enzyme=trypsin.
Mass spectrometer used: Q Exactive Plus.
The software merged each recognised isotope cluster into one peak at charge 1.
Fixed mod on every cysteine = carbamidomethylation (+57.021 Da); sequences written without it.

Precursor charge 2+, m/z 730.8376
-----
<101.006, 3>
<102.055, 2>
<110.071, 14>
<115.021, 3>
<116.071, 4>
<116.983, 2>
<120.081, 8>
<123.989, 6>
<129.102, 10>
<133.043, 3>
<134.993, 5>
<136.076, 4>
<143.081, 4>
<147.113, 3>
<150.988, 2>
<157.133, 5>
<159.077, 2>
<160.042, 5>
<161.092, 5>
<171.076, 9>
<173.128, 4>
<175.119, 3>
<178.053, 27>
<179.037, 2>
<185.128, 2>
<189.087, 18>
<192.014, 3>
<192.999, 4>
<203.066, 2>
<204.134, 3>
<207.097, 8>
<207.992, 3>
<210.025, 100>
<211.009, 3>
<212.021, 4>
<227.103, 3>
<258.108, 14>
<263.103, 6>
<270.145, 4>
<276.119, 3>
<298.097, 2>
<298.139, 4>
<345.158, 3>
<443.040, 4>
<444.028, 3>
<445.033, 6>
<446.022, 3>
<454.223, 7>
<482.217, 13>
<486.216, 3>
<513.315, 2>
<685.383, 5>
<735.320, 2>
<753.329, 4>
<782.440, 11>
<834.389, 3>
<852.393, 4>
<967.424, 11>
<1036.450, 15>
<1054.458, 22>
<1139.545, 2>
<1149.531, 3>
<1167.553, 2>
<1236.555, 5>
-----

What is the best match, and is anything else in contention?
ALCHPSSVDSLSTS (confidence 0.99)

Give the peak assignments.
110.07 = immonium H, 133.04 = immonium C(cam), 157.13 = a2, 185.13 = b2, 189.09 = y2-H2O, 207.10 = y2, 276.12 = y3-H2O, 345.16 = b3, 454.22 = a4, 482.22 = b4, 486.22 = internal PSSVD, 735.32 = b7-H2O, 753.33 = b7, 834.39 = b8-H2O, 852.39 = b8, 967.42 = b9, 1036.45 = b10-H2O, 1054.46 = b10, 1139.55 = a11, 1149.53 = b11-H2O, 1167.55 = b11, 1236.56 = b12-H2O

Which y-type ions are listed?
y2.

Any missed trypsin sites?
None.

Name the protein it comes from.
Histidine ammonia-lyase (HAL, P42357), residues 512 to 525.

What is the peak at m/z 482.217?
Ion b4 is the peak at m/z 482.217: the first 4 residues (ALCH), charge 1+.